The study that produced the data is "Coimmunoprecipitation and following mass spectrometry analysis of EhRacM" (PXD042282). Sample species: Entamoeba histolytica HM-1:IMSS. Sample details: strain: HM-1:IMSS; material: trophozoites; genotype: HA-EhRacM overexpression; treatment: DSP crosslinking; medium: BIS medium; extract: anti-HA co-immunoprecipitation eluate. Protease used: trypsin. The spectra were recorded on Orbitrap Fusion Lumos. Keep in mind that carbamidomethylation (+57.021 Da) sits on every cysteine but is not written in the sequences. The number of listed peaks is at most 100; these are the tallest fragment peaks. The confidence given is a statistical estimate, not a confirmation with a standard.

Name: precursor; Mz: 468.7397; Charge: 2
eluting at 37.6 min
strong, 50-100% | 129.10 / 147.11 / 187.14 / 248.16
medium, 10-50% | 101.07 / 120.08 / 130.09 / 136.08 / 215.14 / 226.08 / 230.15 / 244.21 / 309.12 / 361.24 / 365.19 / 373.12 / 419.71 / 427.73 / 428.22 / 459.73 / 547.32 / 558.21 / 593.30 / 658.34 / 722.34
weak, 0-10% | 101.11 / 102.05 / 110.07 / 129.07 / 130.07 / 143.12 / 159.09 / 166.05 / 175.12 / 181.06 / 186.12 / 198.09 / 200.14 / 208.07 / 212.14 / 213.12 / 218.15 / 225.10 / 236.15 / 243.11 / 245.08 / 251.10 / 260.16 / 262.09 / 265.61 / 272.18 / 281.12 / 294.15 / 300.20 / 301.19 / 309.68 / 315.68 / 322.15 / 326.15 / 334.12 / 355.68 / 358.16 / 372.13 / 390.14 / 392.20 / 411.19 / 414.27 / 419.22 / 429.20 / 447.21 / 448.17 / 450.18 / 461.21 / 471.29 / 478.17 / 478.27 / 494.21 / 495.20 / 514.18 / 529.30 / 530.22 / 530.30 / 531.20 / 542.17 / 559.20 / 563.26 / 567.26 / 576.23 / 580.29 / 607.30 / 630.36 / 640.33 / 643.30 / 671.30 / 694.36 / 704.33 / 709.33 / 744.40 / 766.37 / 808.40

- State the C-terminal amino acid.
  That is lysine (K).

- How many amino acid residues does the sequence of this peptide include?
  Residue count: 8.

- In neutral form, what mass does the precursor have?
  The m/z less the proton mass (1.00728), all multiplied by 2, is 935.465 Da.

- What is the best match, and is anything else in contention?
  TLEDIAM(+15.99)K, 99%

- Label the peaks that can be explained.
  * 101.11 = imm K
* 102.05 = imm E
* 129.10 = y1-H2O+
* 130.09 = y1-NH3+
* 147.11 = y1+
* 187.14 = a2+
* 215.14 = b2+
* 230.15 = y2-CH4SO+
* 294.15 = y2+
* 301.19 = y3-CH4SO+
* 358.16 = int LED
* 365.19 = y3+
* 414.27 = y4-CH4SO+
* 429.20 = int EDIA
* 459.73 = parent-H2O++
* 478.27 = y4+
* 529.30 = y5-CH4SO+
* 593.30 = y5+
* 658.34 = y6-CH4SO+
* 704.33 = y6-H2O+
* 722.34 = y6+

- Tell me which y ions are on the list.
  y1, y2, y3, y4, y5 and y6.

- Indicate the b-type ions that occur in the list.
  b2.